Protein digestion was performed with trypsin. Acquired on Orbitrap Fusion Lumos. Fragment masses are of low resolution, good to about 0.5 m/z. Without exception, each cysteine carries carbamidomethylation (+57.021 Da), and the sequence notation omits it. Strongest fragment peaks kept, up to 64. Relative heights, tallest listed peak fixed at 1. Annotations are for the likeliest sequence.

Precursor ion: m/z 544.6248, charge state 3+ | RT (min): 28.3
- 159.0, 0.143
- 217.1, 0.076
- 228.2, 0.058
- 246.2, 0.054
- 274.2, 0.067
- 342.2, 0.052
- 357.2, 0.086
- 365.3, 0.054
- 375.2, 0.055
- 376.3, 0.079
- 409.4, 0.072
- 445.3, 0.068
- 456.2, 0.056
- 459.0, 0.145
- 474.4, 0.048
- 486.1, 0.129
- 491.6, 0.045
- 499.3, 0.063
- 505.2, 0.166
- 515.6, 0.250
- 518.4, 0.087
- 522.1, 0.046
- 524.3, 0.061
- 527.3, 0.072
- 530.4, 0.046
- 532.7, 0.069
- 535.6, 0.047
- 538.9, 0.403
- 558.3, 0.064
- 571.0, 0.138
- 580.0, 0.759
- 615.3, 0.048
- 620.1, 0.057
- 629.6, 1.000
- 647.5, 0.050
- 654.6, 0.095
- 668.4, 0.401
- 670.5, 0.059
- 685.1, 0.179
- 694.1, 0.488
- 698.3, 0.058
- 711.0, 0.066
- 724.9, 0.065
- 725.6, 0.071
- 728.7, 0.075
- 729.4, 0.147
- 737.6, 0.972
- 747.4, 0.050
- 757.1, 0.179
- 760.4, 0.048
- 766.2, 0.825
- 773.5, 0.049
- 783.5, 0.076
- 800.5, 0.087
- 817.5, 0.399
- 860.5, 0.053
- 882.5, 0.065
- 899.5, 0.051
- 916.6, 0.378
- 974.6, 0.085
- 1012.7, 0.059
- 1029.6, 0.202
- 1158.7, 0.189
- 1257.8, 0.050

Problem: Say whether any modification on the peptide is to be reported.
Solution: No, nothing to report.

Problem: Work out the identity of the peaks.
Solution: y3 (376.3) | y5 (647.5) | y6 (760.4) | y7 (817.5) | y7²⁺ (409.4) | y8 (916.6) | y8²⁺ (459.0) | y9 (1029.6) | y9²⁺ (515.6) | y10 (1158.7) | y10²⁺ (580.0) | y11 (1257.8) | y11²⁺ (629.6) | y12²⁺ (694.1) | y13²⁺ (737.6) | y14²⁺ (766.2) | b2 (159.0) | b4 (375.2) | y7-NH3 (800.5) | y8-NH3 (899.5) | y9-NH3 (1012.7) | y10-H2O²⁺ (571.0) | y12-H2O²⁺ (685.1) | y13-H2O³⁺ (486.1) | y14-H2O²⁺ (757.1) | b3-H2O (228.2) | b4-H2O (357.2) | b5-H2O (456.2) | b7-H2O (698.3) | b13-H2O²⁺ (670.5) | p-H2O³⁺ (538.9)

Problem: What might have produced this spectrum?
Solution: TGSEVEIVGLRDTQK
Match confidence: very strong

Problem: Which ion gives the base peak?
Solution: That peak, m/z 629.6, is y11²⁺: the last 11 residues (VEIVGLRDTQK), charge 2+.

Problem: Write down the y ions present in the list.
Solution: y3, y5, y6, y7, y8, y9, y10, y11, y12, y13 and y14.